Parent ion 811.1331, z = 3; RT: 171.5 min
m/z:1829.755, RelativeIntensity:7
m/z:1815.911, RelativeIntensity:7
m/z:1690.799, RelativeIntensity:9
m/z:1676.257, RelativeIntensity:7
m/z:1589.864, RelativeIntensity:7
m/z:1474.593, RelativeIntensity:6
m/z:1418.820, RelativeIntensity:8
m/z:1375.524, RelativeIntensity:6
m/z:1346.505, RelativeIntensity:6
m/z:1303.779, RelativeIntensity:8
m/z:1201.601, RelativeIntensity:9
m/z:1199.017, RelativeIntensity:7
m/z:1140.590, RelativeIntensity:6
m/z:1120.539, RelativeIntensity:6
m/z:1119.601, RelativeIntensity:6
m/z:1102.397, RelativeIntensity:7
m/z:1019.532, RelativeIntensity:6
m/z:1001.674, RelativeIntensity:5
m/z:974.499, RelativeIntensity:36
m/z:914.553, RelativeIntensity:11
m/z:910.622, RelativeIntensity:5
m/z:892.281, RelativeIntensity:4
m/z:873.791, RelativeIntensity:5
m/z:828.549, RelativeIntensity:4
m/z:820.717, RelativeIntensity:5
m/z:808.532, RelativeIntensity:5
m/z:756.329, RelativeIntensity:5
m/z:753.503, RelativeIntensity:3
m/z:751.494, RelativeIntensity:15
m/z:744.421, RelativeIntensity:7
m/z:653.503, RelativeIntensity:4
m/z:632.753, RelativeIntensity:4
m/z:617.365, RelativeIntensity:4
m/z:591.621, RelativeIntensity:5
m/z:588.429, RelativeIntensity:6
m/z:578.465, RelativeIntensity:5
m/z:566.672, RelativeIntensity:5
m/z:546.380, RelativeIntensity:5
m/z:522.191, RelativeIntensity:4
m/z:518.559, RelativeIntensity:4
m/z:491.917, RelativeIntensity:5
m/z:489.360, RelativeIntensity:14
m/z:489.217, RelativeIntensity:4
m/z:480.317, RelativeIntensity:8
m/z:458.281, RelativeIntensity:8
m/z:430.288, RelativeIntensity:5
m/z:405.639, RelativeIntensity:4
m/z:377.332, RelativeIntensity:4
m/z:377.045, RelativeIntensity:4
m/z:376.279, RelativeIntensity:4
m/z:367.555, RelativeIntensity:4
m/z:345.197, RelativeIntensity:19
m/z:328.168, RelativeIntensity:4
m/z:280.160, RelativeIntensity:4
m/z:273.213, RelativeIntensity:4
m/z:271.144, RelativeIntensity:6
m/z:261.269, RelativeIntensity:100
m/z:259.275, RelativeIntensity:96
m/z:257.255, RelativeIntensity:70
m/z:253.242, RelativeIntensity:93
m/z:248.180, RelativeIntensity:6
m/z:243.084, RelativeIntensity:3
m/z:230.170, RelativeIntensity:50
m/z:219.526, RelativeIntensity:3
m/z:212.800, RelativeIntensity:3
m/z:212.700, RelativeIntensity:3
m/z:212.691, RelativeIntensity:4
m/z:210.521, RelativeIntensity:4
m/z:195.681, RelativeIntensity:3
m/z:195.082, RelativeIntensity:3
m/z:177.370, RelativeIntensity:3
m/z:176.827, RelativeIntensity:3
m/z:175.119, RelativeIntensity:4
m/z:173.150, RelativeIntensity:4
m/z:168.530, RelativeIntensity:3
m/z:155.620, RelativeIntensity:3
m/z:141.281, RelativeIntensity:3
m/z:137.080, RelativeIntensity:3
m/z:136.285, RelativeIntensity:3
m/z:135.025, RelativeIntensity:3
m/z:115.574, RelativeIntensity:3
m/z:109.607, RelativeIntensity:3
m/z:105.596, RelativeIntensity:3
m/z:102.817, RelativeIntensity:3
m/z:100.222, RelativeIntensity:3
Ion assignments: 489.36: y2; 588.43: y3; 751.49: y4; 914.55: y5; 345.20: b1; 458.28: b2; 974.50: b7; 430.29: a2; 230.17: intact tag
Peptide matches: {"[+229.1629]-DISNTVDK[+229.1629]WYYVK[+229.1629]L": "very likely, 90%"}
Modified residues: a TMT 6/10/11-plex tag on the N-terminus, a TMT 6/10/11-plex tag on K8 and a TMT 6/10/11-plex tag on K13 | Molecular formula: C106[13C]12H182N21[15N]3O30 | Monoisotopic mass: 2430.3767 Da | Matched intensity: 19% | Backbone bonds with an ion: 7 of 13 | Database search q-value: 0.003 | Protein match: Inorganic pyrophosphatase (MGAL_10B029702, A0A8B6HD25) | Position in protein: 323-336 | Protein's organism: Mytilus galloprovincialis | Order not fixed by the main ion series: S3-D7, K8-W9, K13-L14

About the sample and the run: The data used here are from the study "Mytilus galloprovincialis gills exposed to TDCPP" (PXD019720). Organism of origin: Mytilus galloprovincialis. Sample details: run type: fraction series; material: gills; mixed conditions: control, solvent control (acetone) and TDCPP 10 µg/L at 7 and 28 days; extract: high pH reversed-phase peptide fraction; fraction: fraction 7. For digestion, trypsin was used. Acquired on LTQ Orbitrap Elite.